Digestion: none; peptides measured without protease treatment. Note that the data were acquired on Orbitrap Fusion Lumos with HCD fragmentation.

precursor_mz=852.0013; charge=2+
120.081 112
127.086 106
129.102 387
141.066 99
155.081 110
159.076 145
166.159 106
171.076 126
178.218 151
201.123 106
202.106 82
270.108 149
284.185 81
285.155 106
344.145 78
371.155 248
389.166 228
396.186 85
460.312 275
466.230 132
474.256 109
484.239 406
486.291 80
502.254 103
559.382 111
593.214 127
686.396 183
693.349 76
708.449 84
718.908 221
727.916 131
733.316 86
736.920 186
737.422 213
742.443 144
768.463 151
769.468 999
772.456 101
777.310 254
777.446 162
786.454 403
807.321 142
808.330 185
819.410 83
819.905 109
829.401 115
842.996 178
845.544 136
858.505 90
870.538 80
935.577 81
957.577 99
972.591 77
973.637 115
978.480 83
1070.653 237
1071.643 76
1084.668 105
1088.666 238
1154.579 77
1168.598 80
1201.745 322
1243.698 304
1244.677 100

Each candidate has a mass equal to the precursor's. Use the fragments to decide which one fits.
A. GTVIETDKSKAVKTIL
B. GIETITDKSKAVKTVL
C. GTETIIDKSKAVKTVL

GTETIIDKSKAVKTVL, listed as C. Matches among the b and y ions: 2 for A, 9 for B and 14 for C.

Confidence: 99%
Annotation: [(460.31, "y4"), (559.38, "y5"), (845.54, "y8"), (973.64, "y9"), (1088.67, "y10"), (1201.75, "y11"), (708.45, "y13^2"), (159.08, "b2"), (389.17, "b4"), (502.25, "b5"), (1243.70, "b12"), (686.40, "b13^2"), (736.92, "b14^2"), (786.45, "b15^2"), (1070.65, "y10-18"), (1071.64, "y10-17"), (141.07, "b2-18"), (270.11, "b3-18"), (371.16, "b4-18"), (484.24, "b5-18"), (727.92, "b14-18^2"), (777.45, "b15-18^2"), (474.26, "a5"), (843.00, "parent-18^2"), (201.12, "int. TV"), (737.42, "b14^2+i")]